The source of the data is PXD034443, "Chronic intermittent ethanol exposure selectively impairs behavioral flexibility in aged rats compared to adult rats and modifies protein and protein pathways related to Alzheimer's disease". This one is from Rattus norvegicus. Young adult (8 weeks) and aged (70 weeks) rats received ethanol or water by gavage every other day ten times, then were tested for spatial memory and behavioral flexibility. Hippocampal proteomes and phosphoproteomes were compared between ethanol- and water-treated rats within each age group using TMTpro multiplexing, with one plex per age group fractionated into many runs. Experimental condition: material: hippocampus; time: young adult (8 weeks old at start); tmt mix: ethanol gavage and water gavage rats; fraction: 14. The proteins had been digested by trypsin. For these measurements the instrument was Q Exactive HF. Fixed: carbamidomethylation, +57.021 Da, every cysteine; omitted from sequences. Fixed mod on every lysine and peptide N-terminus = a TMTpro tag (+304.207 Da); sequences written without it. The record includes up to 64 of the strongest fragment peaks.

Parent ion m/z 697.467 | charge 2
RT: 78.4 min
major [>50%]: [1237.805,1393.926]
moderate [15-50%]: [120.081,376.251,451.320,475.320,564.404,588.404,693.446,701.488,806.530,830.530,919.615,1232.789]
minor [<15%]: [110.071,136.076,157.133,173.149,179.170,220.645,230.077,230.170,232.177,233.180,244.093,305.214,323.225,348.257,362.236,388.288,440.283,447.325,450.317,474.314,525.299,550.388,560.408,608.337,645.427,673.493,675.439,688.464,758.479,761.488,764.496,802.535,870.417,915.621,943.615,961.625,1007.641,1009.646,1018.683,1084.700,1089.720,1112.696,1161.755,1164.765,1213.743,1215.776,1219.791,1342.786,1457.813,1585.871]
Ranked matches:
  AVILELK: near certain, 99%
PTMs: only the fixed ones | Chemical formula: C53[13C]14H118N10[15N]4O16 | Share of listed intensity explained: 61% | Protein match: Thimet oligopeptidase (Thop1, P24155) | Residues whose order the peaks leave open: none
Fragment matches:
y1 +K: 451.320
y2 +L: 564.404
y3 +E: 693.446
y4 +L: 806.530
y5 +I: 919.615
y6 +V: 1018.683
b1 +A: 376.251
b2 +V: 475.320
b3 +I: 588.404
b4 +L: 701.488
b5 +E: 830.530
b6 +L: 943.615
y3-H2O: 675.439
a1: 348.257
a2: 447.325
a3: 560.408
a4: 673.493
a5: 802.535
a6: 915.621
parent-H2O++: 688.464
parent: 1393.926
cleaved tag: 305.214